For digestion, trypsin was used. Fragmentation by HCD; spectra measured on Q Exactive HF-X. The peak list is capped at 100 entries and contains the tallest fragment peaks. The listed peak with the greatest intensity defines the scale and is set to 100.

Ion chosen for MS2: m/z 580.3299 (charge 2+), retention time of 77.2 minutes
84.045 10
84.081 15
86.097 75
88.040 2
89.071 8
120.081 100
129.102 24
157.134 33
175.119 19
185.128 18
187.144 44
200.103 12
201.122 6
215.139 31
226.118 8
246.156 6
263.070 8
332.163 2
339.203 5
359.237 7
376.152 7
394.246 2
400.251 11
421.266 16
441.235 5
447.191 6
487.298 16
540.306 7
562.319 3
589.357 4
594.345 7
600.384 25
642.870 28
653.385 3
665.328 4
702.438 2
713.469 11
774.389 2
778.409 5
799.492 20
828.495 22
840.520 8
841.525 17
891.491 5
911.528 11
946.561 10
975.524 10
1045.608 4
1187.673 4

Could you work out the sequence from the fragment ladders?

A neutral mass of 1158.645 Da follows from the precursor at m/z 580.3299 with charge 2+.

y series | from C-terminus | start H2O + H+ (19.018):
y1 175.119: +156.101 = R
y2 246.156: +71.037 = A
y3 359.237: +113.081 = L/I
y4 487.298: +128.061 = Q
y5 600.384: +113.086 = L/I
y6 713.469: +113.085 = L/I
y7 828.495: +115.026 = D
y8 975.524: +147.029 = M(+15.99)
MH+ exceeds the last y ion by 184.13, corresponding to tentatively A + L/I, order unknown

b series | from N-terminus | start H+ (1.007):
b2 185.128: +184.121 = tentatively A + L/I, order unknown
b3 332.163: +147.035 = M(+15.99)
b4 447.191: +115.028 = D

What the steps support is <gap 184.121>M[Oxidation]DLLQLAR; they leave the rest open. Read L as L or I.

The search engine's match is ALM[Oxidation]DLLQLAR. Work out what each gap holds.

- AL: calculated 184.121, observed 184.121
Peptide mass: 1158.643 Da (calculated).

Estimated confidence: 0.99
Ions assigned: 175.119 = y1 | 246.156 = y2 | 359.237 = y3 | 487.298 = y4 | 600.384 = y5 | 713.469 = y6 | 828.495 = y7 | 975.524 = y8 | 185.128 = b2 | 332.163 = b3 | 447.191 = b4 | 911.528 = y8-CH4SO | 157.134 = a2 | 376.152 = int(LM[Oxidation]D) | 84.045 = imm Q-NH3 | 86.097 = imm L/I | 88.040 = imm D
Probably mixed in: AQEEPPAKLLDDLFR, charge 3, m/z 581.31; its peaks: 200.103 = b2 | 665.328 = y5 | 778.409 = y6 | 891.491 = y7 | 1187.673 = y10